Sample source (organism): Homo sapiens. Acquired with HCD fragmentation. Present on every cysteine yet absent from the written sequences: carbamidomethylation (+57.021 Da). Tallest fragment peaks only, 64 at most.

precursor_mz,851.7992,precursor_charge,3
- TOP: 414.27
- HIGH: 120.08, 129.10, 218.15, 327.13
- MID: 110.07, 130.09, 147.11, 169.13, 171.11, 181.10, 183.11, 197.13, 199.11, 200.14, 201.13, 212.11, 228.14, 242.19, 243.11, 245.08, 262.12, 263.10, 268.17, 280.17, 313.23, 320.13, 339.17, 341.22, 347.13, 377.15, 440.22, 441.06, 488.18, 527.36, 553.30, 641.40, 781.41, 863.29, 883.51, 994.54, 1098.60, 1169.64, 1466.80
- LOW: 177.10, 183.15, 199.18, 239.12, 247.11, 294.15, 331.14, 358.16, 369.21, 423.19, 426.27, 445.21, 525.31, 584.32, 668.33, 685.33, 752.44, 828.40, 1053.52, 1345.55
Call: GGFDELGGLLKPTVASQNQNLPVAK, 0.90
Formula: C113H185N31O36 | Calculated mass: 2552.3599 Da | Precursor mass error: +6.2 ppm | Share of listed intensity explained: 73% | Source protein: Phosphatidylinositol-binding clathrin assembly protein (PICALM, Q13492) | Organism: Homo sapiens | Precursor neutral mass: 2552.376 Da
Interpreted peaks: 120.08 (imm F); 129.10 (y1-H2O); 130.09 (y1-NH3); 147.11 (y1); 169.13 (PV-CO internal); 171.11 (LG internal); 181.10 (PT-H2O internal); 197.13 (PV internal); 199.11 (PT internal); 200.14 (y2-H2O); 201.13 (y2-NH3); 218.15 (y2); 228.14 (NL internal); 242.19 (LK internal); 243.11 (QN internal); 245.08 (DE internal); 262.12 (b3); 263.10 (FD internal); 268.17 (PVA internal); 320.13 (GFD internal); 341.22 (LGGL internal); 358.16 (DEL internal); 369.21 (PTVA internal); 377.15 (b4); 414.27 (y4); 426.27 (KPTV internal); 488.18 (b5-H2O); 527.36 (y5); 584.32 (b12-NH3++); 641.40 (y6); 752.44 (y7-NH3); 828.40 (b9-H2O); 883.51 (y8); 994.54 (y9-NH3); 1098.60 (y10); 1169.64 (y11); 1466.80 (y14)